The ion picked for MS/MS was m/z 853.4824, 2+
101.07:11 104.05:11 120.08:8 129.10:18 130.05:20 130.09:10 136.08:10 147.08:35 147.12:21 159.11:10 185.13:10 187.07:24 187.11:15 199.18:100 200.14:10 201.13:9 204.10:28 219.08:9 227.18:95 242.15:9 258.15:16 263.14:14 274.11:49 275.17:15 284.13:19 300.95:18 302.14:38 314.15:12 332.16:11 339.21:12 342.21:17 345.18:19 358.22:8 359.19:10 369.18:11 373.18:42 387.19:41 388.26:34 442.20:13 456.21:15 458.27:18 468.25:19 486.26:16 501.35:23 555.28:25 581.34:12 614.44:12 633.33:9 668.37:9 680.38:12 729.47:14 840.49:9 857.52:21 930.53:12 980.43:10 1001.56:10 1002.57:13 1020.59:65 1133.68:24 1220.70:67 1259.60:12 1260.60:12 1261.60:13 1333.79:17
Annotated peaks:
mz,ion
101.07,Q immonium
129.10,y1-H2O
130.09,y1-NH3
136.08,Y immonium
147.12,y1
159.11,a2
185.13,int. AL
187.07,int. DA
187.11,b2
199.18,int. LL-CO
201.13,int. LS
227.18,int. LL
242.15,int. LQ
258.15,y2-NH3
274.11,int. SDA
275.17,y2
284.13,b3-H2O
302.14,b3
342.21,int. DLL
345.18,a4
373.18,b4
387.19,int. SDAL
388.26,y3
458.27,a5
468.25,b5-H2O
486.26,b5
501.35,y4
555.28,b6-H2O
614.44,y5
668.37,b7-H2O
729.47,y6
840.49,y7-NH3
857.52,y7
1002.57,y8-H2O
1020.59,y8
1133.68,y9
1220.70,y10
1333.79,y11
Peptide: VSDALSLYQDLLLQK
Match confidence: very high, 99%
Mods: none
Formula: C77H128N18O25
Calculated monoisotopic mass: 1704.9298 Da
Precursor mass error: +12.0 ppm
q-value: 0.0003

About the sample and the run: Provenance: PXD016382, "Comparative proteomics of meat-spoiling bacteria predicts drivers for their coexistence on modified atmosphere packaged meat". Experimental condition: material: bacterial cells; medium: meat simulation medium; time: exponential growth phase. Proteins were subjected to digestion with trypsin. MS instrument: Q Exactive HF-X | fragmentation: HCD.